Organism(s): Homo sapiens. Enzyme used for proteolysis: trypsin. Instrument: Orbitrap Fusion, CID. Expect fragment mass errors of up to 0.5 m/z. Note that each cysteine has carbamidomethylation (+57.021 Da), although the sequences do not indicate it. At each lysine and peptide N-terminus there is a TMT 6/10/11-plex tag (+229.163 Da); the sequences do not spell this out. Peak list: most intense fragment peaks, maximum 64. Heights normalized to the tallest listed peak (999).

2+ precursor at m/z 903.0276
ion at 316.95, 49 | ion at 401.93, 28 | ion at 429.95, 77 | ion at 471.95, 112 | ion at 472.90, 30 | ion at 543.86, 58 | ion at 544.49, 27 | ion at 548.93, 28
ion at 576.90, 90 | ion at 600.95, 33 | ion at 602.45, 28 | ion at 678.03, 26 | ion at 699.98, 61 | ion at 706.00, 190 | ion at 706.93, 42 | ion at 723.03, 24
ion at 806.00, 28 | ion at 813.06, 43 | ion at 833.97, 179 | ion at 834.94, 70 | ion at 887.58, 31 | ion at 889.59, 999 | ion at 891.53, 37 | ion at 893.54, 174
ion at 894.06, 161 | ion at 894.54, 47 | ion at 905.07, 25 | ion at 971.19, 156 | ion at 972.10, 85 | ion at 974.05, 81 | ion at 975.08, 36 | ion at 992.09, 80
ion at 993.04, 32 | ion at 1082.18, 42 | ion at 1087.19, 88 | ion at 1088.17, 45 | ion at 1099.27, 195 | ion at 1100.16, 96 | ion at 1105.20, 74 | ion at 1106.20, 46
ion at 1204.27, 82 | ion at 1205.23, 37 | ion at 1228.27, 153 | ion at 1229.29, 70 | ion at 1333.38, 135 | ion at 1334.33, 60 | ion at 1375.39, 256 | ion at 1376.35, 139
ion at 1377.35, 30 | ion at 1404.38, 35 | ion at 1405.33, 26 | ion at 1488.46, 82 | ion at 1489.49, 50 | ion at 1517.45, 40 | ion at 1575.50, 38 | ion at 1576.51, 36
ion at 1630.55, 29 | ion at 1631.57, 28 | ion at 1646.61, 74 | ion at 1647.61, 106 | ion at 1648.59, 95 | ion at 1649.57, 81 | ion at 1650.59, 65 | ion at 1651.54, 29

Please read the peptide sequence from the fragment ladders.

For precursor m/z 903.0276 and charge 2+: neutral mass 1804.041 Da.

y ions read from the C-terminal end; the starting point is water plus a proton (19.018):
y? 471.95: +452.93 = an open gap
y? 600.95: +129.00 = E
y? 699.98: +99.03 = V
y? 813.06: +113.08 = L/I
y? 971.19: +158.13 = maybe A + S, or G + T; order not shown
y? 1099.27: +128.08 = Q
y? 1228.27: +129.00 = E
y? 1375.39: +147.12 = F
y? 1488.46: +113.07 = L/I
Subtracting the last y ion from MH+: 316.59 = S with the terminal +229.16

b series, N-terminal end first, starting from the mass of a proton (1.007):
b1 316.95: +315.94 = S with the terminal +229.16
b2 429.95: +113.00 = L/I
b3 576.90: +146.95 = F
b4 706.00: +129.10 = E
b5 833.97: +127.97 = Q
b6 905.07: +71.10 = A
b7 992.09: +87.02 = S
b8 1105.20: +113.11 = L/I
b9 1204.27: +99.07 = V
b10 1333.38: +129.11 = E
b11 1404.38: +71.00 = A
b12 1517.45: +113.07 = L/I
b13 1630.55: +113.10 = L/I
MH+ minus water minus the last b ion: 156.49 = R

Assigned peptide SIFEQASIVEALLR, theoretical mass 1804.030 Da. These steps cannot tell L from I.

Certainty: almost certain, 99%
Fragment annotation:
316.95	b1
401.93	a2
429.95	b2
471.95	y4
472.90	y4 isotope
548.93	a3
576.90	b3
600.95	y5
678.03	a4
699.98	y6
706.00	b4
706.93	b4 isotope
806.00	a5
813.06	y7
833.97	b5
834.94	b5 isotope
893.54	parent-H2O 2+
905.07	b6
971.19	y9
972.10	y9 isotope
974.05	b7-H2O
992.09	b7
993.04	b7 isotope
1082.18	y10-NH3
1087.19	b8-H2O
1099.27	y10
1100.16	y10 isotope
1105.20	b8
1106.20	b8 isotope
1204.27	b9
1205.23	b9 isotope
1228.27	y11
1229.29	y11 isotope
1333.38	b10
1334.33	b10 isotope
1375.39	y12
1376.35	y12 isotope
1404.38	b11
1405.33	b11 isotope
1488.46	y13
1517.45	b12
1630.55	b13
1631.57	b13 isotope